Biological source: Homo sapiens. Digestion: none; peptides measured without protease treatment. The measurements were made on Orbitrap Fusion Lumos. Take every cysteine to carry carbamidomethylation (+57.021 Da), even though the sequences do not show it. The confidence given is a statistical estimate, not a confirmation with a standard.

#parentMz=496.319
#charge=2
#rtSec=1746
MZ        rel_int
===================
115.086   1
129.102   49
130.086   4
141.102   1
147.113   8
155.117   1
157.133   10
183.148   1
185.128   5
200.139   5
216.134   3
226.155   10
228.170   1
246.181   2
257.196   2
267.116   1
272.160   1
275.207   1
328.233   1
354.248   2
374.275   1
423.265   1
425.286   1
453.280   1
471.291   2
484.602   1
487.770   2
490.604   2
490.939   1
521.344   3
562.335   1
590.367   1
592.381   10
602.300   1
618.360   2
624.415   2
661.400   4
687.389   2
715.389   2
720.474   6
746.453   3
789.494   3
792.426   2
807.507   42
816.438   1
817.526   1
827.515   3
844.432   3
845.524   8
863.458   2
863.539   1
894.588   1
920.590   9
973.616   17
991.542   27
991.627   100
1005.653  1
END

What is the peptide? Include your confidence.
ALSKAFKVK
Probability correct: 99%
Alternatives: none in contention

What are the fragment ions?
y1-H2O	129.102
y1-NH3	130.086
y1	147.113
a2	157.133
b2	185.128
y2-H2O	228.170
y2	246.181
b3	272.160
y3	374.275
b8(2+)	423.265
b5-H2O	453.280
b5	471.291
y4	521.344
a6	590.367
y5	592.381
b6	618.360
y6	720.474
b7	746.453
y7-H2O	789.494
y7	807.507
a8	817.526
b8-H2O	827.515
b8	845.524
y8	920.590
prec	991.627

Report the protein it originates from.
Hypoxia up-regulated protein 1 (HYOU1, Q9Y4L1), residues 425 to 433.

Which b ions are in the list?
b2, b3, b5, b6, b7 and b8.

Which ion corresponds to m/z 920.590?
That peak, m/z 920.590, is y8: the last 8 residues (LSKAFKVK), charge 1+.

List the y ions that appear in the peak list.
y1, y2, y3, y4, y5, y6, y7 and y8.